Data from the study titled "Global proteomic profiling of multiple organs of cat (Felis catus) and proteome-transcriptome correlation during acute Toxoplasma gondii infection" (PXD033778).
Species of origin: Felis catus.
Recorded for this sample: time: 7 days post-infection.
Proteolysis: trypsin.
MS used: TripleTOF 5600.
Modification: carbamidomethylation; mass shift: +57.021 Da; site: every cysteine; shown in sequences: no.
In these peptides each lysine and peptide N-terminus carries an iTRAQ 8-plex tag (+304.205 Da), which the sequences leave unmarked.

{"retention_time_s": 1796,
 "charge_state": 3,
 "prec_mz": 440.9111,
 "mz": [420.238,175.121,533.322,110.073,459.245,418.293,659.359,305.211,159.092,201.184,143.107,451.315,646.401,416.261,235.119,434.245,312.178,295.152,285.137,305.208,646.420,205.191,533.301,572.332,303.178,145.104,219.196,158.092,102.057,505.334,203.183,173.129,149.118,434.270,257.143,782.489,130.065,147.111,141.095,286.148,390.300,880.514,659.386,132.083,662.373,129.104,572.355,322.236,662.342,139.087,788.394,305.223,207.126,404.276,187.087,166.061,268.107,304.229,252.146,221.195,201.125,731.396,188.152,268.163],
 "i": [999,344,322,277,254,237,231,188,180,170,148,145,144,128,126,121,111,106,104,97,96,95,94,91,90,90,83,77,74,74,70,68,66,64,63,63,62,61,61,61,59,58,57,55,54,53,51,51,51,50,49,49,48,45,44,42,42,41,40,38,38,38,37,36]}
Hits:
#1 DLESLFHR: near certain
Molecular formula: C52[13C]7H93N16[15N]O17
Calculated mass: 1319.7141 Da
Backbone bonds with an ion: 7 of 7
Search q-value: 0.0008
Protein match: Lamin B2 (LMNB2, A0ABI7YKX7)
Precursor neutral mass: 1319.711 Da
Residues the ladder does not order: none
What each peak is:
| m/z | ion |
|---|---|
| 110.073 | H immonium |
| 158.092 | y1-NH3 |
| 175.121 | y1 |
| 295.152 | y2-NH3 |
| 305.211 | intact tag |
| 312.178 | y2 |
| 420.238 | b1 |
| 459.245 | y3 |
| 505.334 | a2 |
| 533.322 | b2 |
| 572.332 | y4 |
| 659.359 | y5 |
| 662.373 | b3 |
| 731.396 | b4-H2O |
| 788.394 | y6 |